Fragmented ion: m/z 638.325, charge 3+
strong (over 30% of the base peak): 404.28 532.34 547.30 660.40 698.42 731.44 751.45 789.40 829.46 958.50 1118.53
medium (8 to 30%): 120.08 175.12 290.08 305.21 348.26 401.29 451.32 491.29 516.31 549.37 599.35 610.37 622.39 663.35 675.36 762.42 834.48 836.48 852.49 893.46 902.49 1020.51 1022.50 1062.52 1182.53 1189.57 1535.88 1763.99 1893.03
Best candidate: [+304.2071]-VQQAC[+57.0215]EMVM[+15.9949]DILR
Match probability: 99%
Mods: a TMTpro tag on the N-terminus, carbamidomethylation on C5 and oxidation on M9
Theoretical neutral mass: 1911.9541 Da
Share of listed intensity explained: 62%
Cleavages seen: 11 of 12
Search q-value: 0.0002
Protein match: Far upstream element-binding protein 2 (Khsrp, Q99PF5)
Position in protein: 293-305
Taxon: Rattus norvegicus
Neutral mass: 1911.953 Da
Peak identities:
* 175.12 = y1
* 401.29 = y3
* 516.31 = y4
* 663.35 = y5
* 762.42 = y6
* 893.46 = y7
* 1022.50 = y8
* 1182.53 = y9
* 404.28 = b1
* 532.34 = b2
* 660.40 = b3
* 731.44 = b4
* 1020.51 = b6
* 599.35 = y5-CH4SO
* 698.42 = y6-CH4SO
* 829.46 = y7-CH4SO
* 958.50 = y8-CH4SO
* 1118.53 = y9-CH4SO
* 1189.57 = y10-CH4SO
* 290.08 = internal-C[+57.0215]E
* 305.21 = tag ion

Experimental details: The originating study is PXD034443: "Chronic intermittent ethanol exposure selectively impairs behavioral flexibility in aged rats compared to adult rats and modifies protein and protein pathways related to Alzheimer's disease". Material from Rattus norvegicus was analysed. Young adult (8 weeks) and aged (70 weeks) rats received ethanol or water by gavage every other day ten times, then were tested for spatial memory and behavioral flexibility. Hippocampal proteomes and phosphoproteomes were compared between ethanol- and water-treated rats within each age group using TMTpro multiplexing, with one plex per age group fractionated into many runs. Sample conditions: material: hippocampus; time: aged (70 weeks old at start); tmt mix: ethanol gavage and water gavage rats; fraction: 4. Protease for the digest: trypsin. Mass spectrometer used: Q Exactive HF.